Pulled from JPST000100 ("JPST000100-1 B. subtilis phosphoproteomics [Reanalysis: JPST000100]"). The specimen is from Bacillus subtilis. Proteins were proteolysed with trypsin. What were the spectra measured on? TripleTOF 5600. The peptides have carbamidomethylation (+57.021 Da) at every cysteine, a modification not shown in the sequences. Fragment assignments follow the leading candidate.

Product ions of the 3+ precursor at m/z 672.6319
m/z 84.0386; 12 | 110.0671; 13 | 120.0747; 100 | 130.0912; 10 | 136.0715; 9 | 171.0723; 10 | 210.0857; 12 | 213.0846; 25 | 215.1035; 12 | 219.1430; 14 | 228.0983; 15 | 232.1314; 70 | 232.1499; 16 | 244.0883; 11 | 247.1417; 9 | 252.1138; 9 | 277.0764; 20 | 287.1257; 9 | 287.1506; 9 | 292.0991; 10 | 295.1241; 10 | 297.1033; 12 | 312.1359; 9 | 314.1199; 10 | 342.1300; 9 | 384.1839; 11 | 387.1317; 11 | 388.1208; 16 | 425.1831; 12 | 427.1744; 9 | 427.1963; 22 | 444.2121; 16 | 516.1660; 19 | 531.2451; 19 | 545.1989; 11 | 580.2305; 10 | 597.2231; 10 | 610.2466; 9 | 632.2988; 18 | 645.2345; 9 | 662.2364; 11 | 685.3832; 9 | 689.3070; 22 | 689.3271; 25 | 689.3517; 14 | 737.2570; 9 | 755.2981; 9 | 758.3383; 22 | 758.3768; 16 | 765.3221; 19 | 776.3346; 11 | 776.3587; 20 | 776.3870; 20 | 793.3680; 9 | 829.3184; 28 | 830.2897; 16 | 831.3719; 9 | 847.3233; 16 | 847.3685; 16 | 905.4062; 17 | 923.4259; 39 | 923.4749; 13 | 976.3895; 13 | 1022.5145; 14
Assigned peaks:
444.2121,y4
531.2451,y5
632.2988,y6
689.3271,y7
776.3587,y8
923.4259,y9
662.2364,b5
847.3233,b7
427.1963,y4-17
758.3383,y8-18
905.4062,y9-18
387.1317,b3-17
516.1660,b4-17
829.3184,b7-18
830.2897,b7-17
976.3895,b8-18
Assignment: QQM[Oxidation]EEQGFVFSGTSPDGR (prob. 90%)
Modifications: oxidation on M3
Formula: C84H126N24O32S
Error: +2.4 ppm
Bonds covered: 8 of 17
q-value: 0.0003
Precursor neutral mass: 2014.874 Da